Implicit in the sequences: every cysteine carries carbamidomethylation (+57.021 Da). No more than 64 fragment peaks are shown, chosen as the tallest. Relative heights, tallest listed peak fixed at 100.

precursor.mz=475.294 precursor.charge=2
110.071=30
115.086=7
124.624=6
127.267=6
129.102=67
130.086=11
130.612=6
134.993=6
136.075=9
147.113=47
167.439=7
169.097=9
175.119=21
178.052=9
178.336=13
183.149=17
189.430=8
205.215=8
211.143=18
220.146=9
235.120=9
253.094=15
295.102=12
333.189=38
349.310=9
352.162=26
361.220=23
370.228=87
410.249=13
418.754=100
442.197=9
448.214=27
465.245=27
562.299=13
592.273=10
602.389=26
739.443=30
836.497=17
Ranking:
1. LPHDVIKK: 99%
Mods: none | Matched intensity: 70% | Protein's organism: Vibrio cholerae | Observed mass: 948.573 Da | Order taken from the database: D4-V5, I6-K7
Identified fragments:
110.071=30 imm(H)
115.086=7 n/a
124.624=6 n/a
127.267=6 n/a
129.102=67 y1-H2O
130.086=11 y1-NH3
130.612=6 n/a
134.993=6 n/a
136.075=9 n/a
147.113=47 y1
167.439=7 n/a
169.097=9 n/a
175.119=21 n/a
178.052=9 n/a
178.336=13 n/a
183.149=17 a2
189.430=8 n/a
205.215=8 n/a
211.143=18 b2
220.146=9 n/a
235.120=9 internal PH
253.094=15 internal HD
295.102=12 n/a
333.189=38 n/a
349.310=9 n/a
352.162=26 internal HDV
361.220=23 y6-H2O(2+)
370.228=87 y6(2+)
410.249=13 n/a
418.754=100 y7(2+)
442.197=9 n/a
448.214=27 n/a
465.245=27 internal HDVI
562.299=13 b5
592.273=10 n/a
602.389=26 y5
739.443=30 y6
836.497=17 y7

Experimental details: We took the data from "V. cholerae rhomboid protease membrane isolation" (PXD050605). The sample under study is from Vibrio cholerae O1 biovar El Tor str. N16961. Conditions of this sample: strain: N16961; material: membrane fraction; fraction: gel band 10. Proteins were subjected to digestion with trypsin. Which instrument? Orbitrap Fusion Lumos.